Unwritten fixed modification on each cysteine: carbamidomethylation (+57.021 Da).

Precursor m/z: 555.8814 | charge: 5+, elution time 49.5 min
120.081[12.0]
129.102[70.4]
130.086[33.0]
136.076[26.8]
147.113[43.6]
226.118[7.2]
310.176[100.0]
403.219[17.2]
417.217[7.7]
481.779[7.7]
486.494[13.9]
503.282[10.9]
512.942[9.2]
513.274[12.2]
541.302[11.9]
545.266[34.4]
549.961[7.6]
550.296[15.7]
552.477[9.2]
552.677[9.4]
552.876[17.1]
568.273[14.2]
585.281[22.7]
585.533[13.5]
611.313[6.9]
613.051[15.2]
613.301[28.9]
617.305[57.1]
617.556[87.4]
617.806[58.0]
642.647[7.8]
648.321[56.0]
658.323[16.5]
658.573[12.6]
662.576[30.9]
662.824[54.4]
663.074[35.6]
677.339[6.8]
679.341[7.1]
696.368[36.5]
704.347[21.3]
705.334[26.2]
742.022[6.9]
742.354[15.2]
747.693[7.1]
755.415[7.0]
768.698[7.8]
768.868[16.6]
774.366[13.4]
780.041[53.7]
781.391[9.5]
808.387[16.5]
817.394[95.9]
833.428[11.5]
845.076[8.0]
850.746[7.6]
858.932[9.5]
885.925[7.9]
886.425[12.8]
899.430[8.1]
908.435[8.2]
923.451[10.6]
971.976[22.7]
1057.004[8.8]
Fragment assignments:
imm(F): 120.081
y1-18: 129.102
y1-17: 130.086
imm(Y): 136.076
y1: 147.113
b4-18(2+): 226.118
y2: 310.176
b7(2+): 417.217
prec-17(5+): 552.477
prec-17(5+) iso1: 552.677
prec-17(5+) iso2: 552.876
internal PQDNL: 568.273
y16(3+): 648.321
b6-17: 679.341
b6: 696.368
internal PQDNLH: 705.334
b7: 833.428
y21(3+): 850.746
y14(2+): 858.932
y15(2+): 923.451
y16(2+): 971.976
First choice: KPQDNLHPEGEFTTRRTITEDYK (confidence 90%)
Bonds covered: 7 of 22; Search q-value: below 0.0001; Observed mass: 2774.371 Da

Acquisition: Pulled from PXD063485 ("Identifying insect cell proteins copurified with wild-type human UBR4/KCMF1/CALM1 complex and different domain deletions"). Sample: Trichoplusia ni. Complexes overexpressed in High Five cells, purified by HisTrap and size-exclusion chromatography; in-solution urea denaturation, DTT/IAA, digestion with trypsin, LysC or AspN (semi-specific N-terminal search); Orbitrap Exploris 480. Experimental condition: strain: High Five cells; material: purified recombinant human UBR4/KCMF1/CALM1 complex with copurified insect proteins; extract: HisTrap affinity and size-exclusion purification. Protein cleavage by trypsin. Tandem mass spectra were obtained on Orbitrap Exploris 480 by means of HCD fragmentation.